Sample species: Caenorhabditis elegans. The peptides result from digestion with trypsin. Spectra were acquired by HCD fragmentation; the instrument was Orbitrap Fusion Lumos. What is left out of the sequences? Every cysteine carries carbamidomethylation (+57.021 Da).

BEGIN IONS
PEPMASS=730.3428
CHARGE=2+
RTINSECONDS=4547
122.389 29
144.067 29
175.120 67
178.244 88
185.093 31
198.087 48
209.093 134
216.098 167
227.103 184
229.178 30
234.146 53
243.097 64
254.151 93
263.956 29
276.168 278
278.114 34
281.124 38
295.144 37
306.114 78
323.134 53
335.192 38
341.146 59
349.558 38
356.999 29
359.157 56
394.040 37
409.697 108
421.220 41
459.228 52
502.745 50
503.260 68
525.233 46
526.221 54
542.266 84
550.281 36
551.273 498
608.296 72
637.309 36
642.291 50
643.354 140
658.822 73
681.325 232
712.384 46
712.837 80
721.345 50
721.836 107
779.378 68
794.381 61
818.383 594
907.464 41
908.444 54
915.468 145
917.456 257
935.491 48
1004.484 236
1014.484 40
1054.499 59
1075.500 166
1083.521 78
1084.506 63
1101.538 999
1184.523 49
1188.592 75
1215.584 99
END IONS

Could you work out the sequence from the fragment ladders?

For precursor m/z 730.3428 and charge 2+: neutral mass 1458.671 Da.

y ladder from the C-terminus, baseline water + proton = 19.018:
y1 175.120: +156.102 = R
y2 276.168: +101.048 = T
y 681.325: +405.157 = a gap (residues unknown)
y 818.383: +137.058 = H
y 917.456: +99.073 = V
y 1004.484: +87.028 = S
y 1101.538: +97.054 = P
y 1215.584: +114.046 = N
Intact peptide (MH+) less the final y ion: 244.09 = tentatively M(+15.99) + P, order unknown

We read the b series from the N-terminus, starting from a proton (1.007):
b1 144.067: +143.060 = T with the terminal +42.01
b3 359.157: +215.090 = tentatively N + T, or Q + S, order unknown
b 779.378: +420.221 = a gap (residues unknown)
b 1184.523: +405.145 = a gap (residues unknown)
Delta (MH+ - H2O - last b): 257.14 = tentatively E + K, or R + T, order unknown

Across the two ladders, b 144.067 to the complement of y 1215.584: 101.03 = T

Together the steps give [+42.0106]-TTNPSVH[gap 405.145]TR, with each open stretch written as its mass.

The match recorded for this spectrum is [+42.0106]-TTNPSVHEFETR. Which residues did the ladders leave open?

405.145 = EFE (calculated 405.154)
Calculated mass 1458.674 Da; observed 1458.671 Da.

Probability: 0.99
Peak identities: b(1) 144.067 | y(1) 175.120 | internal PS 185.093 | internal TN-18 198.087 | internal TN 216.098 | b(2)-18 227.103 | y(2) 276.168 | b(3)-18 341.146 | b(3) 359.157 | y(6)^2 409.697 | internal PSVH 421.220 | y(7)^2 459.228 | y(8)^2 502.745 | b(5)-18 525.233 | b(5)-17 526.221 | y(9)-18^2 542.266 | y(9)^2 551.273 | y(10)^2 608.296 | y(11)^2 658.822 | y(5) 681.325 | precursor-18^2 721.345 | precursor-17^2 721.836 | b(7) 779.378 | y(6) 818.383 | y(7) 917.456 | y(8) 1004.484 | y(9)-18 1083.521 | y(9)-17 1084.506 | y(9) 1101.538 | b(10) 1184.523 | y(10) 1215.584